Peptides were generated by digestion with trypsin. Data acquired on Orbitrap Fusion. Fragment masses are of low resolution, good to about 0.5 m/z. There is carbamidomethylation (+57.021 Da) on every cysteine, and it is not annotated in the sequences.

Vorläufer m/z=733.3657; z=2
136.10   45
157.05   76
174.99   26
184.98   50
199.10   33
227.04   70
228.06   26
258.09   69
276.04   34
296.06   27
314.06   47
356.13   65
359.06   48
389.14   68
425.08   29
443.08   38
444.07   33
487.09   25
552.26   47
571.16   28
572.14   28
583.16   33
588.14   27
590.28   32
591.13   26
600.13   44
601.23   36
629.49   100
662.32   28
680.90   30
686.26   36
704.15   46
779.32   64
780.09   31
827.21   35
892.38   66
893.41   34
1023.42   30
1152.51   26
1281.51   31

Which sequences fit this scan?
SPEEMLNLYLEK, near certain

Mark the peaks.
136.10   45 imm(Y)
157.05   76 a2
174.99   26 unassigned
184.98   50 b2
199.10   33 unassigned
227.04   70 unassigned
228.06   26 unassigned
258.09   69 unassigned
276.04   34 y2
296.06   27 b3-H2O
314.06   47 b3
356.13   65 unassigned
359.06   48 unassigned
389.14   68 y3
425.08   29 b4-H2O
443.08   38 b4
444.07   33 unassigned
487.09   25 unassigned
552.26   47 y4
571.16   28 unassigned
572.14   28 unassigned
583.16   33 unassigned
588.14   27 unassigned
590.28   32 unassigned
591.13   26 unassigned
600.13   44 unassigned
601.23   36 unassigned
629.49   100 unassigned
662.32   28 unassigned
680.90   30 y11-H2O^2
686.26   36 unassigned
704.15   46 unassigned
779.32   64 y6
780.09   31 unassigned
827.21   35 unassigned
892.38   66 y7
893.41   34 y7 M+1
1023.42   30 y8
1152.51   26 y9
1281.51   31 y10

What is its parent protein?
Patatin (Tery_1796, Q114L9), residues 58 to 69.

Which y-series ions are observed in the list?
y2, y3, y4, y6, y7, y8, y9 and y10.

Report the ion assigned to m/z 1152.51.
It is y9 at m/z 1152.51: the last 9 residues (EMLNLYLEK), charge 1+.